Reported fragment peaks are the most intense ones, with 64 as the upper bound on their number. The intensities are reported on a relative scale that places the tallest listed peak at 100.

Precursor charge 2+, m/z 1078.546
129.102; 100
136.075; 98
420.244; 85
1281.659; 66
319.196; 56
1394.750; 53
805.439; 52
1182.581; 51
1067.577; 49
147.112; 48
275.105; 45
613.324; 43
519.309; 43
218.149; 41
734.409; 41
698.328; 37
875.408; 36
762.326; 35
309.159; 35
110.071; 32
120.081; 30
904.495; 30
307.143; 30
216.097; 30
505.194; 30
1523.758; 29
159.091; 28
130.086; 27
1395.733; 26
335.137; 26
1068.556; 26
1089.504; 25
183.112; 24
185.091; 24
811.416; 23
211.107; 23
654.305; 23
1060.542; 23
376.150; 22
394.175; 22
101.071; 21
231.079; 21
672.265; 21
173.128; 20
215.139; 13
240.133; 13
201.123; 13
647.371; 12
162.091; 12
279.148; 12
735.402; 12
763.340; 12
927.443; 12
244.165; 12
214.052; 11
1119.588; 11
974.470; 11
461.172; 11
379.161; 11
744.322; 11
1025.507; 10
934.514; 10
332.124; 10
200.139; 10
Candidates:
- (+26.02)-TM(+15.99)TEKEIVDYVASQVTTAK | 90%
Monoisotopic mass: 2155.0719 Da; Backbone bonds with an ion: 16 of 18; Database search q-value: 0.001; Measured neutral mass: 2155.077 Da
Ions assigned:
| m/z | ion |
|---|---|
| 101.07 | immonium Q |
| 129.10 | y1-H2O+ |
| 130.09 | y1-NH3+ |
| 136.08 | immonium Y |
| 147.11 | y1+ |
| 200.14 | y2-H2O+ |
| 201.12 | y2-NH3+ |
| 211.11 | b2-CH4SO+ |
| 216.10 | internal-SQ |
| 218.15 | y2+ |
| 275.11 | b2+ |
| 319.20 | y3+ |
| 376.15 | b3+ |
| 420.24 | y4+ |
| 505.19 | b4+ |
| 519.31 | y5+ |
| 647.37 | y6+ |
| 698.33 | b6-CH4SO+ |
| 734.41 | y7+ |
| 744.32 | b6-H2O+ |
| 762.33 | b6+ |
| 805.44 | y8+ |
| 811.42 | b7-CH4SO+ |
| 875.41 | b7+ |
| 904.50 | y9+ |
| 974.47 | b8+ |
| 1025.51 | b9-CH4SO+ |
| 1067.58 | y10+ |
| 1089.50 | b9+ |
| 1182.58 | y11+ |
| 1281.66 | y12+ |
| 1394.75 | y13+ |

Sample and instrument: The protease here was trypsin. Note that the data were acquired on Q Exactive with HCD fragmentation.